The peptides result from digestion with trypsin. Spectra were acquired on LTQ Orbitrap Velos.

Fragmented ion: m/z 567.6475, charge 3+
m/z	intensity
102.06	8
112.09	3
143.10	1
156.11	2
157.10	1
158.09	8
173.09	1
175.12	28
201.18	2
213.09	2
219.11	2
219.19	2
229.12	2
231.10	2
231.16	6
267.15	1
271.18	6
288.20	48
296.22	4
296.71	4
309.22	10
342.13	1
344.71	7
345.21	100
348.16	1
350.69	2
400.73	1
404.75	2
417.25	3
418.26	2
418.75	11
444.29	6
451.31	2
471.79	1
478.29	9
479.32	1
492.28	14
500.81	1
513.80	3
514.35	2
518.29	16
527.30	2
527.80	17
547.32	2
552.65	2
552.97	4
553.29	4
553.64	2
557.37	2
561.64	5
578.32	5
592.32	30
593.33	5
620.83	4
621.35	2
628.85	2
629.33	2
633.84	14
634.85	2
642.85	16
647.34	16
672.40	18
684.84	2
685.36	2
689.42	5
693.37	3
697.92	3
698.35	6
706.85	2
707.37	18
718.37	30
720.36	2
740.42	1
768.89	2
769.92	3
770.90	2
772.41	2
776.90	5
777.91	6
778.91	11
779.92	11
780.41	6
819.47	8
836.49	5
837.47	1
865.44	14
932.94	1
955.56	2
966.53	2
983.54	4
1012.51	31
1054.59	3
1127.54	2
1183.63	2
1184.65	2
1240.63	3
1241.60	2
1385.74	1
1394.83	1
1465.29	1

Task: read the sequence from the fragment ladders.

The precursor has m/z 567.6475 and charge 3+, which gives a neutral mass of 1699.921 Da.

We read the y series from the C-terminus, starting from water plus a proton (19.018):
y1 175.12: +156.10 = R
y2 288.20: +113.08 = L/I
y3 417.25: +129.05 = E
y4 518.29: +101.04 = T
y5 647.34: +129.05 = E
y6 718.37: +71.03 = A
y7 865.44: +147.07 = F
y8 1012.51: +147.07 = F
y9 1127.54: +115.03 = D
y10 1240.63: +113.09 = L/I
Gap from the last y ion to MH+: 460.30 = R with the terminal +304.21

Take a proton (1.007) as the start and read the b series from the N-terminus:
b? 689.42: +688.41 = an unassigned stretch
b? 836.49: +147.07 = F
b? 1054.59: +218.10 = maybe A + F; order not shown
b? 1183.63: +129.04 = E

The peptide in the match is (+304.21)-RLDFFAETELR, at 1699.920 Da by calculation. Caveat: nothing in these steps tells L from I.

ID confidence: 0.99
Identified fragments:
- imm(E), 102.06
- imm(R-NH3), 112.09
- y1-NH3, 158.09
- y1, 175.12
- int ET-H2O, 213.09
- int FA, 219.11
- int LD, 229.12
- int ET, 231.10
- b1(2+), 231.16
- y2-NH3, 271.18
- y2, 288.20
- b3(2+), 345.21
- int FAE, 348.16
- y6-H2O(2+), 350.69
- y3, 417.25
- b4(2+), 418.75
- b5(2+), 492.28
- y4, 518.29
- b6(2+), 527.80
- b2-NH3, 557.37
- p-H2O(3+), 561.64
- b7(2+), 592.32
- y5-H2O, 629.33
- b8-H2O(2+), 633.84
- b8(2+), 642.85
- y5, 647.34
- b3-NH3, 672.40
- b3, 689.42
- b9-H2O(2+), 698.35
- b9(2+), 707.37
- y6, 718.37
- b4-NH3, 819.47
- b4, 836.49
- y7, 865.44
- b5-NH3, 966.53
- y8, 1012.51
- b6, 1054.59
- y9, 1127.54
- b7, 1183.63
- y10, 1240.63